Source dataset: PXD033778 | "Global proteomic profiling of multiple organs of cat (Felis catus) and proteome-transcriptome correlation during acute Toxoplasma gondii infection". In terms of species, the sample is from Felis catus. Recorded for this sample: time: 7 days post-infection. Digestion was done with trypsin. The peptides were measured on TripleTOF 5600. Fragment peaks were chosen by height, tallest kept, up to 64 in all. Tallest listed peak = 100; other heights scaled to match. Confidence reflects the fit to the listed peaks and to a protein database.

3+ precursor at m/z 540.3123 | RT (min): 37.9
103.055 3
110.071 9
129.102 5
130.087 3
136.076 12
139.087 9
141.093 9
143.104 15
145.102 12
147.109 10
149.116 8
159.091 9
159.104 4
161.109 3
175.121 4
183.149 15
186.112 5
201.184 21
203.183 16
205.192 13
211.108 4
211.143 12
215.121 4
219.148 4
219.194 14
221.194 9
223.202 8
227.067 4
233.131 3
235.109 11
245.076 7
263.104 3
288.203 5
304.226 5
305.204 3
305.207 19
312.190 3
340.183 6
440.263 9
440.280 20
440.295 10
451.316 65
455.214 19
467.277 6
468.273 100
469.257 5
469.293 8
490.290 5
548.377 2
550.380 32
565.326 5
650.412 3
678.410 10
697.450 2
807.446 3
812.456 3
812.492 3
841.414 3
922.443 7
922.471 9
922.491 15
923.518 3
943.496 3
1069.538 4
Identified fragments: Imm-Y (136.08) | PL-CO internal (183.15) | PL internal (211.14) | ED-H2O internal (227.07) | ED internal (245.08) | PLE internal (340.18) | a1 (440.28) | y1 (451.32) | PLED internal (455.21) | b1 (468.27) | y2 (550.38) | b2 (565.33) | a3 (650.41) | b3 (678.41) | y3 (697.45) | b4 (807.45) | y4 (812.49) | b5 (922.49) | y5-H2O (923.52) | b6 (1069.54)
Peptide: [+304.2054]-YPLEDFVK[+304.2054] (confidence 0.99)
Modifications: an iTRAQ 8-plex tag on the N-terminus and an iTRAQ 8-plex tag on K8
Monoisotopic mass: 1617.9228 Da
Backbone bonds with an ion: 7 of 7
From protein: 4-aminobutyrate aminotransferase, mitochondrial (ABAT, A0ABI7WPM3)
Protein positions: 253-260
Taxon: Felis catus
Precursor neutral mass: 1617.915 Da
Residues the ladder does not order: none